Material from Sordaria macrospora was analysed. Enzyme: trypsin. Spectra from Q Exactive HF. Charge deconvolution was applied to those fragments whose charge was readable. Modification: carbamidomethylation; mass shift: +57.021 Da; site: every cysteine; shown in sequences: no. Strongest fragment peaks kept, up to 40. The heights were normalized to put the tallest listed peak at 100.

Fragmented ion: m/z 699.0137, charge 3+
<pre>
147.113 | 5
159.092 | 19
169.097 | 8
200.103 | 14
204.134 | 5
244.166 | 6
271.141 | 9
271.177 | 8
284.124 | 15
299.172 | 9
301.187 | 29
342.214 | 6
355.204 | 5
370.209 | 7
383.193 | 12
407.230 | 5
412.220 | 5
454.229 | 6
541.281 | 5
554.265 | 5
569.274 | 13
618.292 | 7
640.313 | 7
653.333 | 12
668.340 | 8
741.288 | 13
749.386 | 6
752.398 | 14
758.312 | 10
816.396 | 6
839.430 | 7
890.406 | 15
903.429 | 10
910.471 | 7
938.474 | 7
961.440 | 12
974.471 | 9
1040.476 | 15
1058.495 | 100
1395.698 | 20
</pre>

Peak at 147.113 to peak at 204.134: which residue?
The gap equals 57.021 and corresponds to glycine (G), which has a residue mass of 57.021.

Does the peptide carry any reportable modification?
No.

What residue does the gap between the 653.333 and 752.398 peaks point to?
That is a gap of 99.065, so it matches valine (V) (residue mass 99.068).

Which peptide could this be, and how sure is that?
AGAVAPADVWVPAGNTGMEPGK 0.99

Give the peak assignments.
147.113: y1, 159.092: immonium W, 169.097: AP internal, 200.103: b3, 204.134: y2, 271.177: a4, 284.124: PAD internal, 299.172: b4, 301.187: y3, 342.214: a5, 370.209: b5, 383.193: PADV internal, 412.220: y4-H2O, 569.274: PADVW internal, 618.292: y6, 653.333: b8, 668.340: PADVWV internal, 752.398: b9, 890.406: y9, 938.474: b10, 961.440: y10, 1040.476: y11-H2O, 1058.495: y11

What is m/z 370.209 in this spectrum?
Assignment for m/z 370.209: b5, i.e. the first 5 residues (AGAVA), charge 1+.